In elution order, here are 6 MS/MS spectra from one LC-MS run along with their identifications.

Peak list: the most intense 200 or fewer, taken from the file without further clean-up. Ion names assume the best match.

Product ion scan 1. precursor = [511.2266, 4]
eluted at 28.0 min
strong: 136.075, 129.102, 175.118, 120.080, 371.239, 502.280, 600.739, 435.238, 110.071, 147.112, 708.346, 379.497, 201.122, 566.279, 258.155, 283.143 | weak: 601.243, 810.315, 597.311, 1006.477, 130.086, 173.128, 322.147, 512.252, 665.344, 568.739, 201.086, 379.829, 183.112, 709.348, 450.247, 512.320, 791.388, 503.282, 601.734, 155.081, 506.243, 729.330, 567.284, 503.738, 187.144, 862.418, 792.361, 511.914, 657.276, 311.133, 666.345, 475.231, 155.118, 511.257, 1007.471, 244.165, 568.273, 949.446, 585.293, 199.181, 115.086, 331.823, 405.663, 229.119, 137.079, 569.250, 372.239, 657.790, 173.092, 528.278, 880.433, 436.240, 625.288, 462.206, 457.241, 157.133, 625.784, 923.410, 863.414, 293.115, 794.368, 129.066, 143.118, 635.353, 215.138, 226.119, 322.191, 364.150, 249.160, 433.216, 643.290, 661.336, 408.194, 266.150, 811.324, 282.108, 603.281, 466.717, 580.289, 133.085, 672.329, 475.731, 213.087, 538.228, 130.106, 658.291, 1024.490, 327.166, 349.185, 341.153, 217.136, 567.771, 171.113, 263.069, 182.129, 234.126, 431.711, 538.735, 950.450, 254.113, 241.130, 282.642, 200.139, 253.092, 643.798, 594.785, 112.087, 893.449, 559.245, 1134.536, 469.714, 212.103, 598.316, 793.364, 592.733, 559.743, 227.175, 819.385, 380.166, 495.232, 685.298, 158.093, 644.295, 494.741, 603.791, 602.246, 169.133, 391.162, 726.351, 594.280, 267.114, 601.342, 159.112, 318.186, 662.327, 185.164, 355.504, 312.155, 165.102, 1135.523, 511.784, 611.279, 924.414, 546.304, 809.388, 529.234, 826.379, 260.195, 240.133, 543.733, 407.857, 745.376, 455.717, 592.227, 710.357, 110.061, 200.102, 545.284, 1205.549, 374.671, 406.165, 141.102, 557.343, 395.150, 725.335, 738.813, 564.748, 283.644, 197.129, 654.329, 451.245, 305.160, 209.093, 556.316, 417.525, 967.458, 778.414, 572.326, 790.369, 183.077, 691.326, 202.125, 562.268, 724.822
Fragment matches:
y1	175.118
y3	435.238
y4	566.279
y5	729.330
y10++	685.298
y13++	826.379
b2	263.069
b3	391.162
b5	559.245
b10++	600.739
b11++	657.276
b12++	738.813
y1-NH3	158.093
y2-CH4SO	258.155
y3-CH4SO	371.239
y4-CH4SO	502.280
y5-CH4SO	665.344
y7-CH4SO	893.449
y13-CH4SO++	794.368
b3-CH4SO	327.166
b10-NH3++	592.227
precursor-CH4SO++++	495.232
int(LYM)	408.194
imm(H)	110.071
imm(R-NH3)	112.087
imm(Y)	136.075
imm(Y) isotope	137.079
y3-CH4SO isotope	372.239
y3 isotope	436.240
y4-CH4SO isotope	503.282
y4 isotope	567.284
b10-NH3++ isotope	592.733
b10++ isotope	601.243
y5-CH4SO isotope	666.345
Likeliest peptide: M[+15.9949]DKPANC[+71.0371]THDLYMIM[+15.9949]R, probability 90%

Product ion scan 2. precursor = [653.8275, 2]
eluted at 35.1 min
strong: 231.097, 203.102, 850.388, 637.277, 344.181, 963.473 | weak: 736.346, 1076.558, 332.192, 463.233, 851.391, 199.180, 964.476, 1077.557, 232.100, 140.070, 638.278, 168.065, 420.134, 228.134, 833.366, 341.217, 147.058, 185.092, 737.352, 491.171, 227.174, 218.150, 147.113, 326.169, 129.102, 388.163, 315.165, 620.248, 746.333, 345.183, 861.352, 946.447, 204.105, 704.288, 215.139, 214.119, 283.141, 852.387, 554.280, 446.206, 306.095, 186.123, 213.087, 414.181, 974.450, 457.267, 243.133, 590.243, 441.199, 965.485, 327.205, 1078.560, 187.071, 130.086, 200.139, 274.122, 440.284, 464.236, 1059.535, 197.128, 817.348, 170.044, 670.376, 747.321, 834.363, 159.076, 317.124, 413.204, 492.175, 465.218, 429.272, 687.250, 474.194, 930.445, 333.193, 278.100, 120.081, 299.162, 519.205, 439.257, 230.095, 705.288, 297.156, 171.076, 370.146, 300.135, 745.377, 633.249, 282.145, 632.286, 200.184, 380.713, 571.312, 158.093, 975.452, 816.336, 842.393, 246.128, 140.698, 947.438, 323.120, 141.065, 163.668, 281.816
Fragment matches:
y1	147.113
y2	218.150
y3	332.192
y4	463.233
y5	637.277
y6	736.346
y7	850.388
y8	963.473
y9	1076.558
b2	231.097
b3	344.181
b4	457.267
b5	571.312
b6	670.376
y1-H2O	129.102
y1-NH3	130.086
y2-H2O	200.139
y3-NH3	315.165
y4-NH3	446.206
y5-NH3	620.248
y7-NH3	833.366
y8-NH3	946.447
y9-NH3	1059.535
b2-H2O	213.087
b3-H2O	326.169
b4-H2O	439.257
b5-NH3	554.280
a2	203.102
a4	429.272
int(NV-CO)	186.123
int(LL-CO)	199.180
int(NV)	214.119
int(EL-CO)	215.139
int(LL)	227.174
int(LN)	228.134
int(EL)	243.133
int(VC[+71.0371]-CO)	246.128
int(VC[+71.0371])	274.122
int(C[+71.0371]M-CO)	278.100
int(C[+71.0371]M)	306.095
int(LNV)	327.205
int(LLN)	341.217
int(NVC[+71.0371])	388.163
int(C[+71.0371]MN)	420.134
int(LLNV)	440.284
int(C[+71.0371]MNA)	491.171
int(NVC[+71.0371]M)	519.205
int(LL-CO) isotope	200.184
a2 isotope	204.105
b2 isotope	232.100
y3 isotope	333.193
b3 isotope	345.183
y4 isotope	464.236
int(C[+71.0371]MNA) isotope	492.175
y5 isotope	638.278
y6 isotope	737.352
y7-NH3 isotope	834.363
y7 isotope	851.391
y7 2nd isotope	852.387
y8 isotope	964.476
y8 2nd isotope	965.485
y9 isotope	1077.557
y9 2nd isotope	1078.560
Likeliest peptide: TELLNVC[+71.0371]MNAK, probability 90%

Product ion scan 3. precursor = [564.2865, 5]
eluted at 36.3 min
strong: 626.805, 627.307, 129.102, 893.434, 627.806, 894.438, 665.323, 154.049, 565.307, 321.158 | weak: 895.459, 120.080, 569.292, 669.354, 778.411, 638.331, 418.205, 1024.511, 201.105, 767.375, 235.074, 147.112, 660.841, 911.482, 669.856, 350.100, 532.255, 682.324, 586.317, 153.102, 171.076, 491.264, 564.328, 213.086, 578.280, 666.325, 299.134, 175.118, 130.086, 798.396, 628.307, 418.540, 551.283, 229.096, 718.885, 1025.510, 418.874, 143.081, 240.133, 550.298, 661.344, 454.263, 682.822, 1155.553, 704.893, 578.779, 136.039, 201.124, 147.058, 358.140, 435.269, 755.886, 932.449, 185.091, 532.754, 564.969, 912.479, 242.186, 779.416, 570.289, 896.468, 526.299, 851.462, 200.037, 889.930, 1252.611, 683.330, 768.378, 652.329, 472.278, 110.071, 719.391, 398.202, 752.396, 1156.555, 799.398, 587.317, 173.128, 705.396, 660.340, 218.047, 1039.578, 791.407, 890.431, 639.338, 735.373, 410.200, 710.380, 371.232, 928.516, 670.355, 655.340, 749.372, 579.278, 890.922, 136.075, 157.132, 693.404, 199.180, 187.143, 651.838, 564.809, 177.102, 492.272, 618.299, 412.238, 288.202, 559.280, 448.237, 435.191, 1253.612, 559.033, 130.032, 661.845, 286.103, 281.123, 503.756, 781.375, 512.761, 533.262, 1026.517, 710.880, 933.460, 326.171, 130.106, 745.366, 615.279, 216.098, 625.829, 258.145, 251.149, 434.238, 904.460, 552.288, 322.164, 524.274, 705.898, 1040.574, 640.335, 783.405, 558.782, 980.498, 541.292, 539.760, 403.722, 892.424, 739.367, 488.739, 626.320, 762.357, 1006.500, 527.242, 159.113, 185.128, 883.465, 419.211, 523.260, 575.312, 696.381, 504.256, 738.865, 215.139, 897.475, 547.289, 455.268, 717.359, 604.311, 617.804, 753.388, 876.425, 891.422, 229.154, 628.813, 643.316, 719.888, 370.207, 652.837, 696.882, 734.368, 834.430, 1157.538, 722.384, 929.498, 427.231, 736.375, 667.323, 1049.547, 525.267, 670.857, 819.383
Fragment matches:
y1	147.112
y2	321.158
y3	434.238
y4	491.264
y5	638.331
y6	767.375
y7	895.459
y7++	448.237
y8	1024.511
y8++	512.761
y9	1155.553
y9++	578.280
y10	1252.611
y10++	626.805
y10+++	418.205
y13+++	532.255
y15++	889.930
b2	242.186
b3	371.232
b4	472.278
b5	586.317
b7	798.396
b8	911.482
b9	1039.578
b12++	669.354
b13++	718.885
b14++	783.405
y1-H2O	129.102
y1-NH3	130.086
y6-H2O	749.372
y8-H2O	1006.500
y8-H2O++	503.756
y10-H2O++	617.804
y10-NH3++	618.299
y11-H2O++	682.324
b4-H2O	454.263
b5-NH3	569.292
b7-NH3	781.375
b12-NH3++	660.841
b13-NH3++	710.380
int(PS)	185.091
int(PD)	213.086
int(TN)	216.098
int(EK-H2O)	240.133
int(EK)	258.145
int(PSN-H2O)	281.123
int(PSN)	299.134
int(PDI)	326.171
int(EPM)	358.140
int(PSNV)	398.202
int(KPSN)	427.231
int(PSNVE)	527.242
int(PMEKE)	615.279
imm(F)	120.080
y1-H2O isotope	130.106
y2 isotope	322.164
y10+++ isotope	418.540
y10+++ 2nd isotope	418.874
y10+++ 3rd isotope	419.211
b4-H2O isotope	455.268
y4 isotope	492.272
y8-H2O++ isotope	504.256
y9++ isotope	578.779
y9++ 2nd isotope	579.278
b5 isotope	587.317
y10++ isotope	627.307
y10++ 2nd isotope	627.806
y10++ 3rd isotope	628.307
y5 isotope	639.338
b12-NH3++ isotope	661.344
b12-NH3++ 2nd isotope	661.845
b12++ isotope	669.856
b12++ 2nd isotope	670.355
b12++ 3rd isotope	670.857
y11-H2O++ isotope	682.822
y11-H2O++ 2nd isotope	683.330
b13-NH3++ isotope	710.880
b13++ isotope	719.391
b13++ 2nd isotope	719.888
y6 isotope	768.378
b7 isotope	799.398
y15++ isotope	890.431
y7 isotope	896.468
y7 2nd isotope	897.475
b8 isotope	912.479
y8 isotope	1025.510
y8 2nd isotope	1026.517
b9 isotope	1040.574
y9 isotope	1156.555
y10 isotope	1253.612
Likeliest peptide: KLETNPDIKPSNVEPMEKEFGLC[+71.0371]K, probability 90%

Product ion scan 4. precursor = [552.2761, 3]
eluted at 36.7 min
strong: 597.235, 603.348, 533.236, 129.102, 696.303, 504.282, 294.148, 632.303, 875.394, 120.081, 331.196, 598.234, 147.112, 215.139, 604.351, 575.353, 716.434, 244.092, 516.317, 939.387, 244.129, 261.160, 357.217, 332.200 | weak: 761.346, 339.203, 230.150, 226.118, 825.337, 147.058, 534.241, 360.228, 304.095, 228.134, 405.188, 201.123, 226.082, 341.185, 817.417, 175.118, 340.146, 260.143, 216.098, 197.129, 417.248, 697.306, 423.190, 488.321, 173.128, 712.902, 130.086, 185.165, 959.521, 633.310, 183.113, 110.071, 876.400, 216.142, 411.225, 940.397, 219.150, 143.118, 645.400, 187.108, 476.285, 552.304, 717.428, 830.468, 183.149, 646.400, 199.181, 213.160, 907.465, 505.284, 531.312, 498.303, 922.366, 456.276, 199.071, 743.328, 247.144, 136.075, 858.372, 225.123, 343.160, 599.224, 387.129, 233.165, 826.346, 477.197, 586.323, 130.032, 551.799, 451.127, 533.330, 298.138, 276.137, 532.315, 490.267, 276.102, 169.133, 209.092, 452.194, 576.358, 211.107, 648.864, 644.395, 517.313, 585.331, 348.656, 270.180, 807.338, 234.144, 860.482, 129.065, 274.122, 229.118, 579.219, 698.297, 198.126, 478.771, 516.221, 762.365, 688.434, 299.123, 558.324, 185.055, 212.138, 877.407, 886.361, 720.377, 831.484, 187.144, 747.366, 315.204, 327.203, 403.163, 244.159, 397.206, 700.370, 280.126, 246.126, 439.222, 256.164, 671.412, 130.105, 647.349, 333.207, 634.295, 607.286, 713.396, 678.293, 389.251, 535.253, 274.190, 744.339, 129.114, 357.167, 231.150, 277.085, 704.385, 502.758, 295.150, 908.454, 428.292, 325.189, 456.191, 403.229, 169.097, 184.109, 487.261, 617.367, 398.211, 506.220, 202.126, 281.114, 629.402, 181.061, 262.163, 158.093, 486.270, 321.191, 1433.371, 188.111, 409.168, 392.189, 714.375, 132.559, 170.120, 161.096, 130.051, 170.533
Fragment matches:
y1	147.112
y2	294.148
y3	423.190
y4	597.235
y4++	299.123
y5	696.303
y5++	348.656
y6	825.337
y7	939.387
b2	244.129
b3	357.217
b4	504.282
b5	603.348
b6	716.434
b7	830.468
b8	959.521
y1-H2O	129.102
y1-NH3	130.086
y2-CH4SO	230.150
y2-H2O	276.137
y4-CH4SO	533.236
y4-H2O	579.219
y5-CH4SO	632.303
y5-H2O	678.293
y5-NH3++	340.146
y6-CH4SO	761.346
y6-H2O	807.338
y7-CH4SO	875.394
y7-NH3	922.366
b2-H2O	226.118
b3-H2O	339.203
b4-H2O	486.270
b4-NH3	487.261
b5-H2O	585.331
b5-NH3	586.323
a4	476.285
a5	575.353
a6	688.434
int(VIN)	327.203
int(NEV)	343.160
int(LFV)	360.228
int(KLF)	389.251
int(EVC[+71.0371])	403.163
int(KLFV)	488.321
imm(F)	120.081
y2 isotope	295.150
b4 isotope	505.284
y4-CH4SO isotope	534.241
a5 isotope	576.358
y4 isotope	598.234
b5 isotope	604.351
y5-CH4SO isotope	633.310
y5 isotope	697.306
y6 isotope	826.346
y7-CH4SO isotope	876.400
y7-CH4SO 2nd isotope	877.407
y7 isotope	940.397
Likeliest peptide: DKLFVINEVC[+71.0371]EM[+15.9949]K, probability 90%

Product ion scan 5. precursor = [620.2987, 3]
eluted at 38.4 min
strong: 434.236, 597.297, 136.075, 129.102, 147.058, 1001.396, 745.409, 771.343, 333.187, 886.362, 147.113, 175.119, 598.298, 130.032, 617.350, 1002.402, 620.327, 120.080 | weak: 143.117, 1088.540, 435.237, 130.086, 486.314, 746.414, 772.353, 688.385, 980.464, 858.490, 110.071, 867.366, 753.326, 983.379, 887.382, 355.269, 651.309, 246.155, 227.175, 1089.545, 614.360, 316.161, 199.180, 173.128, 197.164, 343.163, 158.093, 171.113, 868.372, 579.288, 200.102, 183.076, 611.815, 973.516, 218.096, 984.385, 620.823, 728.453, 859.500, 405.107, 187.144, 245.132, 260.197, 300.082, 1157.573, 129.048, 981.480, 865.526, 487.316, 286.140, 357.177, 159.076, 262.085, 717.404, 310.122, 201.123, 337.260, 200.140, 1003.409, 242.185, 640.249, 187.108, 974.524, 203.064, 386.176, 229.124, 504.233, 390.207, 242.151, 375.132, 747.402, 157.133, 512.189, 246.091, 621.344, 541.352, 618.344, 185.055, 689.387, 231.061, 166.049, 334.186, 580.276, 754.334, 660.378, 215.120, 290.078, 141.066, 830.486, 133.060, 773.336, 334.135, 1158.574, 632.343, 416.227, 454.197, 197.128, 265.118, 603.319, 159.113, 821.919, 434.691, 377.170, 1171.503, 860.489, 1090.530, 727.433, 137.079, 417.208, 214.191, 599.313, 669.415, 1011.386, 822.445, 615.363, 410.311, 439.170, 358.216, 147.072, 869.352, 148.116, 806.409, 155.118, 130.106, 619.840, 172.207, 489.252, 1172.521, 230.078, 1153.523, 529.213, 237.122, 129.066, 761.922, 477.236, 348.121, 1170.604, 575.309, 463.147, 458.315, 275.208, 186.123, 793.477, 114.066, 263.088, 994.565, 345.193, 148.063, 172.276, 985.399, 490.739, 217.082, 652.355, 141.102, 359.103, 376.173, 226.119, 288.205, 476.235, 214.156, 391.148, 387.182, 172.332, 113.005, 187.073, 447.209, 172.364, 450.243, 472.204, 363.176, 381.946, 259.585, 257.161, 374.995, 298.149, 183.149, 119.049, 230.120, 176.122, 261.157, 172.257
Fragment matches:
y1	175.119
y2	246.155
y3	333.187
y4	434.236
y5	597.297
y6	771.343
y6++	386.176
y7	886.362
y8	1001.396
y10	1171.503
b2	242.185
b3	355.269
b4	486.314
b5	617.350
b6	688.385
b7	745.409
b8	858.490
b9	973.516
b10	1088.540
y1-NH3	158.093
y3-NH3	316.161
y4-H2O	416.227
y4-NH3	417.208
y5-H2O	579.288
y5-NH3	580.276
y6-H2O	753.326
y6-H2O++	377.170
y7-NH3	869.352
y8-H2O	983.379
b3-H2O	337.260
a2	214.191
a4	458.315
int(AG)	129.066
int(SA-H2O)	141.066
int(GI-CO)	143.117
int(SA)	159.076
int(GI)	171.113
int(LL-CO)	199.180
int(DD-CO)	203.064
int(LL)	227.175
int(DD)	231.061
int(YT-CO)	237.122
int(AGI)	242.151
int(LM)	245.132
int(DC[+71.0371]-CO)	262.085
int(MM)	263.088
int(YT)	265.118
int(GID)	286.140
int(DC[+71.0371])	290.078
int(AGID)	357.177
int(LLM)	358.216
int(LMM)	376.173
int(MMAG)	391.148
int(DDC[+71.0371])	405.107
int(LMMA)	447.209
int(LLMM)	489.252
imm(Y)	136.075
imm(Y) isotope	137.079
y1 isotope	176.122
y4 isotope	435.237
b4 isotope	487.316
y5 isotope	598.298
b6 isotope	689.387
b7 isotope	746.414
y6-H2O isotope	754.334
y6 isotope	772.353
b8 isotope	859.500
b9 isotope	974.524
y8-H2O isotope	984.385
y8 isotope	1002.402
y8 2nd isotope	1003.409
b10 isotope	1089.545
Likeliest peptide: KLLMMAGIDDC[+71.0371]YTSAR, probability 90%

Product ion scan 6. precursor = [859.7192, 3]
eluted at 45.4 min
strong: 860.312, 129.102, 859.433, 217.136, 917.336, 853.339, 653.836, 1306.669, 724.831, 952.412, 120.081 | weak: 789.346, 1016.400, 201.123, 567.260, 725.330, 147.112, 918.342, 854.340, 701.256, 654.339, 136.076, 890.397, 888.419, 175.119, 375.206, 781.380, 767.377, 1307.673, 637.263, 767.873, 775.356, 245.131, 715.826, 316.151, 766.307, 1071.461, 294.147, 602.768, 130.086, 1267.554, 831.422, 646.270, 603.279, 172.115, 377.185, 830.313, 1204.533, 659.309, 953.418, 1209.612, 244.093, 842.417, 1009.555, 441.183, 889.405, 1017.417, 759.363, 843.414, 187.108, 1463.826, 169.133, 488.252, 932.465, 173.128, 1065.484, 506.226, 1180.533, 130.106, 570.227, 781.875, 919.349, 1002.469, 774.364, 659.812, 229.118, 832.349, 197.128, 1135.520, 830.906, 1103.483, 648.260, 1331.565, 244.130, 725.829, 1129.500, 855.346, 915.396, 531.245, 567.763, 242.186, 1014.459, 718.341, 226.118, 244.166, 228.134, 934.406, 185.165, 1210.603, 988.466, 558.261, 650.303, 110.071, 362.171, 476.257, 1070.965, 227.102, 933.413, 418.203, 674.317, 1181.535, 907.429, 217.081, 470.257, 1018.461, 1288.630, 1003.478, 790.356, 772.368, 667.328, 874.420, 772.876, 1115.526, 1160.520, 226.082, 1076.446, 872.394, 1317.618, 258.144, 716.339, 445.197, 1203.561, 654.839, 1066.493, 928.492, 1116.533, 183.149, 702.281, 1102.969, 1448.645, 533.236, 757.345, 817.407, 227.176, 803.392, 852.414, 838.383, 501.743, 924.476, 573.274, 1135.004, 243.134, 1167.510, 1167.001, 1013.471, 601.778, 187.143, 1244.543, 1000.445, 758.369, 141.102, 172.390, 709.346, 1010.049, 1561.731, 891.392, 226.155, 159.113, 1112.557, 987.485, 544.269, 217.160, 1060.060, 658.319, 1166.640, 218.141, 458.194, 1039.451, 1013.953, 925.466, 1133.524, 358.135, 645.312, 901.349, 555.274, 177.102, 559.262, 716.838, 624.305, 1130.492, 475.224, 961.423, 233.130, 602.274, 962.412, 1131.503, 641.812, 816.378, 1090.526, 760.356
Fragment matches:
y1	147.112
y2	294.147
y3	441.183
y4	570.227
y5	701.256
y6	830.313
y7	917.336
y8	1016.400
y9	1129.500
y10	1244.543
y11	1331.565
y16++	952.412
y19++	1102.969
y20++	1167.001
b2	245.131
b4	488.252
b5	603.279
b6	674.317
b7	775.356
b8	890.397
b10	1133.524
b10++	567.260
b12++	667.328
b13	1448.645
b13++	724.831
b14	1561.731
b14++	781.380
b15++	830.906
b16++	874.420
y1-H2O	129.102
y1-NH3	130.086
y3-CH4SO	377.185
y4-CH4SO	506.226
y5-CH4SO	637.263
y6-CH4SO	766.307
y7-CH4SO	853.339
y11-CH4SO	1267.554
y19-CH4SO++	1070.965
b7-H2O	757.345
b8-H2O	872.394
b10-H2O++	558.261
b12-H2O++	658.319
b13-H2O++	715.826
b14-H2O++	772.368
a2	217.136
precursor-CH4SO+++	838.383
int(DLS)	316.151
y1-H2O isotope	130.106
a2 isotope	218.141
b10++ isotope	567.763
b13++ isotope	725.330
b13++ 2nd isotope	725.829
b14-H2O++ isotope	772.876
y7-CH4SO isotope	854.340
y7-CH4SO 2nd isotope	855.346
b8 isotope	891.392
y7 isotope	918.342
y7 2nd isotope	919.349
y19-CH4SO++ isotope	1071.461
y20++ isotope	1167.510
Likeliest peptide: MLKDDATDKDLSDLVSEMEM[+15.9949]M[+15.9949]K, probability 98%
Formula: C104H177N25O42S4
Order not fixed by the main ion series: M1-L2, K9-D10
Probably co-isolated: NENPVDYTVQIPPSTTYAITPMK/3 at m/z 860.43, with b2 244.093, b3 358.135, y3 375.206, b7 832.349, y10 1112.557, b10 1160.520, y11 1209.612, y12 1306.669

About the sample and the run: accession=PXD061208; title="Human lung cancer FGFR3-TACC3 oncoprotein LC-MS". Organism(s): Homo sapiens. RIPA lysis, anti-FLAG M2 bead immunoprecipitation, FASP trypsin digestion; nanoLC (C18, 60 min gradient) on Orbitrap Exploris 480 with FAIMS (-40/-60 V), DDA HCD, label-free. Sample conditions: strain: A549; material: cell lysate immunoprecipitate; genotype: FGFR3 overexpression; extract: anti-FLAG immunoprecipitation. Peptides were generated by digestion with trypsin. Instrument and fragmentation method: Orbitrap Exploris 480, HCD.